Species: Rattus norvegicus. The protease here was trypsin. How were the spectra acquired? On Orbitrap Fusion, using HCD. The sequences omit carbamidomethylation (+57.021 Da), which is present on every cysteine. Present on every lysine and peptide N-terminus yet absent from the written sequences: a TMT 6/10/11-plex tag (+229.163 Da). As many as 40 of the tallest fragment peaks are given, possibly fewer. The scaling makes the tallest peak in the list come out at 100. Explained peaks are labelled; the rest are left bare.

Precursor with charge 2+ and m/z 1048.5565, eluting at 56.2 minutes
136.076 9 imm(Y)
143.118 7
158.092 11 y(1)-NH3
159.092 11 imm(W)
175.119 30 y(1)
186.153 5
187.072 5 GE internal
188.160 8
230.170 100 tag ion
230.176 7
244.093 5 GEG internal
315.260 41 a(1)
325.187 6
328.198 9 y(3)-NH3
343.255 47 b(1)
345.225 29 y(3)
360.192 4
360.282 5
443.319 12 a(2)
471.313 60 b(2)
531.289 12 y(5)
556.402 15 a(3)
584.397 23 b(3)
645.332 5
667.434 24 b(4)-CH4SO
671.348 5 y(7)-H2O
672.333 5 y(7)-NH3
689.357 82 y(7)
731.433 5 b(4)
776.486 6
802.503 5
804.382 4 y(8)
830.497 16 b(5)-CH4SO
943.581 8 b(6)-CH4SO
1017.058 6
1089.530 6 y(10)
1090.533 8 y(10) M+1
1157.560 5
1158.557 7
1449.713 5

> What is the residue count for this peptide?
The peptide has 16 residues.

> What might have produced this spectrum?
1. IQLM[+15.9949]YIWVDGTGEGLR (99%)

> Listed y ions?
y1, y3, y5, y7, y8 and y10.

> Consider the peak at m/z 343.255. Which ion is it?
At m/z 343.255 the ion is b(1), which denotes the first residue (I), charge 1+.